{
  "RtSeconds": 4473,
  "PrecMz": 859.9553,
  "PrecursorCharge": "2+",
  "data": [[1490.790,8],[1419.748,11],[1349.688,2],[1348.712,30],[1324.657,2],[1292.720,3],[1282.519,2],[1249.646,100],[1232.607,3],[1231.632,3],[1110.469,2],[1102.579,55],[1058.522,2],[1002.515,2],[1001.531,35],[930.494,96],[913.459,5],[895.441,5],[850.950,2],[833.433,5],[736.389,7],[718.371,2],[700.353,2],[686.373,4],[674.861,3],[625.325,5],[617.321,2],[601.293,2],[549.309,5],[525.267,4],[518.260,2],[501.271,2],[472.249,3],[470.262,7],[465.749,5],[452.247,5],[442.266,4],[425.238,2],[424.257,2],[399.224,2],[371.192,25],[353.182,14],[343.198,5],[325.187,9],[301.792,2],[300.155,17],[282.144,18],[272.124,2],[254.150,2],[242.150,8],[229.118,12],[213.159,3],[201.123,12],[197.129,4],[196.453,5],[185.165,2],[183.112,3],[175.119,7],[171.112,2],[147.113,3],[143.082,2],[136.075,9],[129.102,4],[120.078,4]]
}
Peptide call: EVAAVFTAPFHNFLR
Est. probability: 99%
Other possibilities: n/a
Calculated monoisotopic mass: 1717.8940 Da
Precursor error: +1.2 ppm
Matched intensity: 83%
Cleavages seen: 11 of 14
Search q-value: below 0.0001
From protein: Nudix hydrolase domain-containing protein (SMACR_02994, A0A8S8ZYE7)
Protein's organism: Sordaria macrospora
Precursor neutral mass: 1717.896 Da
Residues the ladder does not order: E1-V2, N12-L14
Annotation:
m/z 143.082: internal-AA
m/z 171.112: internal-VA
m/z 175.119: y1+
m/z 201.123: a2+
m/z 229.118: b2+
m/z 242.150: internal-VAA
m/z 282.144: b3-H2O+
m/z 300.155: b3+
m/z 343.198: a4+
m/z 353.182: b4-H2O+
m/z 371.192: b4+
m/z 442.266: a5+
m/z 452.247: b5-H2O+
m/z 465.749: y7++
m/z 470.262: b5+
m/z 501.271: y8++
m/z 549.309: y4+
m/z 625.325: y10++
m/z 674.861: y11++
m/z 686.373: y5+
m/z 718.371: b7+
m/z 833.433: y6+
m/z 850.950: precursor-H2O++
m/z 913.459: y7-NH3+
m/z 930.494: y7+
m/z 1001.531: y8+
m/z 1102.579: y9+
m/z 1231.632: y10-H2O+
m/z 1249.646: y10+
m/z 1348.712: y11+
m/z 1419.748: y12+
m/z 1490.790: y13+

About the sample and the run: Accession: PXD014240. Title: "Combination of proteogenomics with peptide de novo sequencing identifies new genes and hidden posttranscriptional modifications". The material is from Sordaria macrospora. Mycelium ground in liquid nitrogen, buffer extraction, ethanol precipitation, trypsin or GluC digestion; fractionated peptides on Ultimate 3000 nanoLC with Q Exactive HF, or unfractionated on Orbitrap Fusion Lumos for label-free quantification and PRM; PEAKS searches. Experimental condition: strain: R19027 (wild type); genotype: wild type; genome: PRJNA391581; material: mycelium; time: 7 days; medium: BMM liquid medium; method: trypsin digestion, pH 8. Proteolytic enzyme: trypsin.